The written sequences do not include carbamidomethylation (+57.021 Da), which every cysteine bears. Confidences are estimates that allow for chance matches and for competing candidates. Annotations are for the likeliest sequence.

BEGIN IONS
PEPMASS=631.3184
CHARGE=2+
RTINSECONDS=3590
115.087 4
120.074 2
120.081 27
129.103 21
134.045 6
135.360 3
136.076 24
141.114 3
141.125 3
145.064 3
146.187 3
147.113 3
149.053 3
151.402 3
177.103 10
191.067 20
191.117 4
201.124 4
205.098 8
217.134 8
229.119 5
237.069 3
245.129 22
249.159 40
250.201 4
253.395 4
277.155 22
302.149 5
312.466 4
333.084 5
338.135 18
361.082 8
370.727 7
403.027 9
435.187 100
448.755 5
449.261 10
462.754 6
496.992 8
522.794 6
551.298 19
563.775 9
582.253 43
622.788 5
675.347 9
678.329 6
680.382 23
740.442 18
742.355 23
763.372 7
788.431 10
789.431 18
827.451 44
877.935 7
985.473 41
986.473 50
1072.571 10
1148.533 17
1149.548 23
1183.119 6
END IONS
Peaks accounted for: 134.045 (y1 +D), 191.067 (y2 +G), 338.135 (y3 +F), 435.187 (y4 +P), 582.253 (y5 +F), 985.473 (y8 +KQF), 1148.533 (y9 +Y), 277.155 (b2 +IY), 680.382 (b5 +KQF), 827.451 (b6 +F), 462.754 (b7^2+ +P), 249.159 (a2), 177.103 (int FG-CO), 205.098 (int FG), 217.134 (int FP-CO), 245.129 (int FP), 302.149 (int PFG), 551.298 (int KQFF), 120.081 (immonium F), 136.076 (immonium Y), 986.473 (y8 isotope)
First choice: IYKQFFPFGD (high, 99%)
Modifications: none | Molecular formula: C64H84N12O15 | Theoretical neutral mass: 1260.6179 Da | Matched intensity: 66% | Backbone bonds with an ion: 7 of 9 | Protein's organism: Homo sapiens | Residues whose order the peaks leave open: K3-F5

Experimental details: The sample is from Homo sapiens. Fragmentation was done with HCD.